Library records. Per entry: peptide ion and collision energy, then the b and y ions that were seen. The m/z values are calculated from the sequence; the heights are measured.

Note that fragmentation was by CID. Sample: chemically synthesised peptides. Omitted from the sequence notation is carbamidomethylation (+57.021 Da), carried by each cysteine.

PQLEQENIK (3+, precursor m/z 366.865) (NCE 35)
m/z 252.145 intensiteit 1.000 = y4++
m/z 374.240 intensiteit 0.821 = y3
m/z 503.282 intensiteit 0.500 = y4
m/z 226.119 intensiteit 0.444 = b2
m/z 187.624 intensiteit 0.440 = y3++
m/z 596.304 intensiteit 0.202 = b5
m/z 339.203 intensiteit 0.172 = b3
m/z 260.197 intensiteit 0.099 = y2
m/z 501.267 intensiteit 0.081 = y8++
m/z 725.346 intensiteit 0.071 = b6
m/z 147.113 intensiteit 0.060 = y1
m/z 468.245 intensiteit 0.024 = b4
m/z 631.341 intensiteit 0.021 = y5
m/z 839.389 intensiteit 0.003 = b7
m/z 380.695 intensiteit 0.002 = y6++

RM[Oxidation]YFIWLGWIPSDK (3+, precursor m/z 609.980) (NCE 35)
m/z 513.765 intensiteit 1.000 = b7++
m/z 802.409 intensiteit 0.735 = y7
m/z 691.858 intensiteit 0.684 = b10++
m/z 446.225 intensiteit 0.445 = y4
m/z 542.276 intensiteit 0.436 = b8++
m/z 635.315 intensiteit 0.287 = b9++
m/z 745.388 intensiteit 0.262 = y6
m/z 559.309 intensiteit 0.218 = y5
m/z 457.223 intensiteit 0.205 = b6++
m/z 913.439 intensiteit 0.189 = b6
m/z 727.360 intensiteit 0.164 = b5
m/z 551.290 intensiteit 0.132 = y9++
m/z 458.250 intensiteit 0.129 = y8++
m/z 915.493 intensiteit 0.081 = y8
m/z 841.413 intensiteit 0.058 = b13++
m/z 401.708 intensiteit 0.048 = y7++
m/z 373.198 intensiteit 0.044 = y6++
m/z 740.384 intensiteit 0.035 = b11++
m/z 467.207 intensiteit 0.034 = b3
m/z 1083.544 intensiteit 0.033 = b8
m/z 1026.523 intensiteit 0.033 = b7
m/z 364.183 intensiteit 0.029 = b5++
m/z 280.158 intensiteit 0.028 = y5++
m/z 681.366 intensiteit 0.023 = y11++
m/z 349.172 intensiteit 0.020 = y3
m/z 614.276 intensiteit 0.017 = b4
m/z 262.140 intensiteit 0.017 = y2
m/z 836.416 intensiteit 0.016 = y13++
m/z 1101.573 intensiteit 0.014 = y9
m/z 234.107 intensiteit 0.013 = b3++
m/z 175.090 intensiteit 0.012 = y3++
m/z 1269.624 intensiteit 0.011 = b9
m/z 304.144 intensiteit 0.010 = b2
m/z 307.641 intensiteit 0.009 = b4++
m/z 223.616 intensiteit 0.007 = y4++
m/z 1214.657 intensiteit 0.001 = y10

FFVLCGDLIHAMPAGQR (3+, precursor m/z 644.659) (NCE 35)
m/z 819.416 intensiteit 1.000 = y15++
m/z 769.882 intensiteit 0.847 = y14++
m/z 713.340 intensiteit 0.586 = y13++
m/z 295.144 intensiteit 0.243 = b2
m/z 633.325 intensiteit 0.193 = y12++
m/z 394.213 intensiteit 0.160 = b3
m/z 528.289 intensiteit 0.121 = y5
m/z 547.300 intensiteit 0.098 = y10++
m/z 507.297 intensiteit 0.062 = b4
m/z 702.844 intensiteit 0.052 = b12++
m/z 667.327 intensiteit 0.046 = b5
m/z 434.216 intensiteit 0.045 = y8++
m/z 730.366 intensiteit 0.041 = y7
m/z 604.814 intensiteit 0.039 = y11++
m/z 892.950 intensiteit 0.037 = y16++
m/z 839.376 intensiteit 0.034 = b7
m/z 601.805 intensiteit 0.032 = b10++
m/z 867.425 intensiteit 0.031 = y8
m/z 724.349 intensiteit 0.025 = b6
m/z 659.329 intensiteit 0.024 = y6
m/z 360.199 intensiteit 0.022 = y3
m/z 751.370 intensiteit 0.019 = b13++
m/z 490.758 intensiteit 0.016 = y9++
m/z 815.399 intensiteit 0.014 = b15++
m/z 637.324 intensiteit 0.013 = b11++
m/z 786.889 intensiteit 0.013 = b14++
m/z 264.648 intensiteit 0.012 = y5++
m/z 1065.544 intensiteit 0.010 = b9
m/z 431.236 intensiteit 0.009 = y4
m/z 330.168 intensiteit 0.009 = y6++
m/z 980.509 intensiteit 0.008 = y9
m/z 879.429 intensiteit 0.008 = b16++
m/z 952.460 intensiteit 0.006 = b8
m/z 303.178 intensiteit 0.004 = y2
m/z 1404.680 intensiteit 0.002 = b12
m/z 1093.594 intensiteit 0.002 = y10
m/z 216.122 intensiteit 0.002 = y4++
m/z 1202.603 intensiteit 0.002 = b10
m/z 1265.642 intensiteit 0.001 = y12
m/z 1208.620 intensiteit 0.001 = y11

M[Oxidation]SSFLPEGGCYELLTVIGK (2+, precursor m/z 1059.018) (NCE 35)
m/z 1535.777 intensiteit 1.000 = y14
m/z 1309.682 intensiteit 0.089 = y12
m/z 768.392 intensiteit 0.088 = y14++
m/z 582.259 intensiteit 0.085 = b5
m/z 518.308 intensiteit 0.066 = y9++
m/z 1648.861 intensiteit 0.063 = y15
m/z 824.934 intensiteit 0.044 = y15++
m/z 1035.609 intensiteit 0.039 = y9
m/z 1600.702 intensiteit 0.037 = b14
m/z 517.334 intensiteit 0.032 = y5
m/z 1438.725 intensiteit 0.027 = y13
m/z 1252.661 intensiteit 0.026 = y11
m/z 1800.818 intensiteit 0.026 = b16
m/z 941.985 intensiteit 0.025 = y17++
m/z 1795.930 intensiteit 0.024 = y16
m/z 808.355 intensiteit 0.023 = b7
m/z 1374.534 intensiteit 0.023 = b12
m/z 743.503 intensiteit 0.022 = y7
m/z 630.419 intensiteit 0.021 = y6
m/z 1913.902 intensiteit 0.021 = b17
m/z 898.469 intensiteit 0.019 = y16++
m/z 1195.639 intensiteit 0.019 = y10
m/z 985.501 intensiteit 0.018 = y18++
m/z 872.545 intensiteit 0.017 = y8
m/z 416.287 intensiteit 0.017 = y4
m/z 922.398 intensiteit 0.015 = b9
m/z 1701.750 intensiteit 0.014 = b15
m/z 865.376 intensiteit 0.014 = b8
m/z 1487.618 intensiteit 0.012 = b13
m/z 469.175 intensiteit 0.012 = b4
m/z 679.312 intensiteit 0.011 = b6
m/z 317.218 intensiteit 0.011 = y3
m/z 1245.491 intensiteit 0.008 = b11
m/z 1082.428 intensiteit 0.008 = b10
m/z 322.107 intensiteit 0.007 = b3
m/z 1970.924 intensiteit 0.005 = b18
m/z 598.323 intensiteit 0.004 = y10++
m/z 719.866 intensiteit 0.004 = y13++
m/z 1969.994 intensiteit 0.003 = y18